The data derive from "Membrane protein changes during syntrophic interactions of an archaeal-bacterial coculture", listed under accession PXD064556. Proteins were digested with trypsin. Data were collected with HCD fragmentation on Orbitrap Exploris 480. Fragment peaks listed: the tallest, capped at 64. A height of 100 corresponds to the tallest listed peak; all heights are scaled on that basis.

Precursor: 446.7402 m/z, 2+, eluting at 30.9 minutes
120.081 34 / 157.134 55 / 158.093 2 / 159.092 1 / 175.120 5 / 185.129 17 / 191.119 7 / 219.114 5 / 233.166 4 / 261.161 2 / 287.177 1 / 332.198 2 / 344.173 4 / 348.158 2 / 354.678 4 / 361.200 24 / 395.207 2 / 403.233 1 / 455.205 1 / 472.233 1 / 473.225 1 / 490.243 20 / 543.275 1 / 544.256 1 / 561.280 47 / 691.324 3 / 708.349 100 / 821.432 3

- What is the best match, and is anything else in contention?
  ALFAEWR
Certainty: near certain, 99%
Other candidates: none

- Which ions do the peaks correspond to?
  y5 at 708.349, a2 at 157.134, y4 at 561.280, Imm-F at 120.081, y2 at 361.200, y3 at 490.243, b2 at 185.129, int(FA-28) at 191.119, int(FA) at 219.114, y1 at 175.120, y2-17 at 344.173, y5^2 at 354.678, int(LF-28) at 233.166, y5-17 at 691.324, y6 at 821.432, b3 at 332.198, int(FAE) at 348.158, y1-17 at 158.093, int(LF) at 261.161, Imm-W at 159.092, y4-17 at 544.256, y3-18 at 472.233, b4 at 403.233, y4-18 at 543.275

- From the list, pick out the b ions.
  b2, b3 and b4.

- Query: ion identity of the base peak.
  m/z 708.349 is y5: the last 5 residues (FAEWR), charge 1+.